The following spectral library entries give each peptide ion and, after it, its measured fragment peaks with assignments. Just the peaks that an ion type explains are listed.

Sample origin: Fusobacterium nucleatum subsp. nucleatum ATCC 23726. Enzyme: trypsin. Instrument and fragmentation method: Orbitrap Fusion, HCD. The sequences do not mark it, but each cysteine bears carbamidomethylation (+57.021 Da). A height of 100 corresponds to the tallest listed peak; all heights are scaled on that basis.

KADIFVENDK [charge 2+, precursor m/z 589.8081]
120.081; 10 imm(F),
129.102; 100 y1-H2O,
130.086; 24 y1-NH3,
147.113; 28 y1,
182.129; 6 b2-H2O,
183.113; 11 b2-NH3,
200.140; 33 b2,
244.130; 6 y2-H2O,
262.140; 16 y2,
297.156; 7 b3-H2O,
298.140; 10 b3-NH3,
300.156; 11 internal-ADI,
315.167; 15 b3,
359.157; 11 y3-NH3,
376.185; 40 y3,
400.256; 11 a4,
428.251; 6 b4,
447.225; 9 internal-ADIF,
487.216; 14 y4-H2O,
505.226; 28 y4,
575.320; 6 b5,
604.296; 22 y5,
751.363; 31 y6,
864.445; 11 y7,
979.474; 17 y8,
1050.511; 19 y9
ID confidence: confident